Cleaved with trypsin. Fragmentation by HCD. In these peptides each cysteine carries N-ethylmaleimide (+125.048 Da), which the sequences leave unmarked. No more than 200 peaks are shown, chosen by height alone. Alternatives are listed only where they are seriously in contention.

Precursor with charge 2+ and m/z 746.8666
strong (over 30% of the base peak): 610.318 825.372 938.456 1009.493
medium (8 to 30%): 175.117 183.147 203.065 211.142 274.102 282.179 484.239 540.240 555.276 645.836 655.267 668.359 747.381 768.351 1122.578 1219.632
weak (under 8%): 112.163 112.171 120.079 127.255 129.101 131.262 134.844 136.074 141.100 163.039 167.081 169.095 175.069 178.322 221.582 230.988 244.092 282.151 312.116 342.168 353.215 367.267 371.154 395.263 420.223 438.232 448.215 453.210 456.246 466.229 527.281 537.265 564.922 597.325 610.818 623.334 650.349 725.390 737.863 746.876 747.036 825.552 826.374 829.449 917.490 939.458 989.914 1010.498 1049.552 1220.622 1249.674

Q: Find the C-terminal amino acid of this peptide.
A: Arginine [R].

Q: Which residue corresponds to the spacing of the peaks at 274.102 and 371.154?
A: A difference of 97.052 is observed; it matches proline (P), residue mass 97.053.

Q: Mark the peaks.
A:
825.372: y7
938.456: y8
610.318: y11++
1009.493: y9
1219.632: y11
282.179: int. APL
1122.578: y10
540.240: y4
655.267: y5
555.276: b6
768.351: y6
645.836: y12++
183.147: int. PL-CO
274.102: b3
211.142: int. PL
203.065: b2
668.359: b7
484.239: b5
175.117: y1
610.818: y11++ iso1
395.263: int. PLAL
371.154: b4
826.374: y7 iso1
650.349: b7-H2O
939.458: y8 iso1
537.265: b6-H2O
737.863: precursor-H2O++
1010.498: y9 iso1
466.229: b5-H2O
456.246: a5
353.215: int. APLA
453.210: y3
527.281: a6
136.074: immonium Y
169.095: int. AP
141.100: int. AP-CO
175.069: a2

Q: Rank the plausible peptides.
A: SDAPLALGLDSYDR
ID confidence: 99%